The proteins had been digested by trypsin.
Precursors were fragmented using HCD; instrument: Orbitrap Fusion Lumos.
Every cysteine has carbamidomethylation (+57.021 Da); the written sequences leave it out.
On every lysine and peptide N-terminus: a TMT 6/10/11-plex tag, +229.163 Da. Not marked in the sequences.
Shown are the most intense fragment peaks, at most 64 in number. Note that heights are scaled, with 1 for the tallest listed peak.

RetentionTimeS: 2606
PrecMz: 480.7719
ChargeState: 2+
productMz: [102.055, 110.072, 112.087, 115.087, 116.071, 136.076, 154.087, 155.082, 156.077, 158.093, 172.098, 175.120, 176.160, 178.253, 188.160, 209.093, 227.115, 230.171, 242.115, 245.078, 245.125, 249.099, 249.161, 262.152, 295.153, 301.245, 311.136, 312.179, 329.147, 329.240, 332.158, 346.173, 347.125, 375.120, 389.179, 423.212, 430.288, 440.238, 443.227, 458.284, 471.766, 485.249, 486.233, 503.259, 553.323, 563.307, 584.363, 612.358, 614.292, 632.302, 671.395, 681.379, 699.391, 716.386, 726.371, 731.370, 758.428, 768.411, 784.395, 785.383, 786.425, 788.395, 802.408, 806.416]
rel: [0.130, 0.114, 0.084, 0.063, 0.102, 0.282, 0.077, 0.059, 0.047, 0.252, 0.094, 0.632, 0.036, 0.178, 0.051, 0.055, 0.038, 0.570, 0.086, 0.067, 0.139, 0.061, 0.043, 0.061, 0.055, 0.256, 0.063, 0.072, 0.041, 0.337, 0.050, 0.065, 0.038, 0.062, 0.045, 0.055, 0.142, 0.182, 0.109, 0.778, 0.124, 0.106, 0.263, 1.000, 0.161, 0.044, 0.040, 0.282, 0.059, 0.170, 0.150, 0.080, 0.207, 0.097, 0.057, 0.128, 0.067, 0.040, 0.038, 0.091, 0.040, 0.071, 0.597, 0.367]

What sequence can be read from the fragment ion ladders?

Charge 2+ and m/z 480.7719 put the neutral mass of the precursor at 959.529 Da.

Stepping through the y ions from the C-terminus, beginning from water plus a proton (19.018):
y1 175.120: +156.102 = R
y2 262.152: +87.032 = S
y ion 503.259: +241.107 = an unresolved gap
y ion 632.302: +129.043 = E
From the last y ion to the intact peptide (MH+): 328.23 = V with the terminal +229.16

b ions read from the N-terminal end; the starting point is a proton (1.007):
b1 329.240: +328.233 = V with the terminal +229.16
b2 458.284: +129.044 = E
b4 612.358: +154.074 = a gap consistent with G + P
b5 699.391: +87.033 = S
b6 786.425: +87.034 = S
Taking water and the last b ion from MH+ leaves 156.10 = R

These steps get as far as VE{154.074}SSR, leaving the gaps open.

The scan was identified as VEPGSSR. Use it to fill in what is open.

154.074: PG, 154.074 by calculation
Calculated mass 959.524 Da; observed 959.529 Da.

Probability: 0.99
Peak identities: 102.055: Imm-E, 112.087: Imm-R-NH3, 155.082: internal PG, 158.093: y1-NH3, 175.120: y1, 230.171: whole tag, 242.115: internal PGS, 245.125: y2-NH3, 262.152: y2, 301.245: a1, 329.147: internal PGSS, 329.240: b1, 332.158: y3-NH3, 389.179: y4-NH3, 430.288: a2, 458.284: b2, 471.766: precursor-H2O^2+, 485.249: y5-H2O, 486.233: y5-NH3, 503.259: y5, 584.363: a4, 612.358: b4, 614.292: y6-H2O, 632.302: y6, 671.395: a5, 681.379: b5-H2O, 699.391: b5, 758.428: a6, 768.411: b6-H2O, 786.425: b6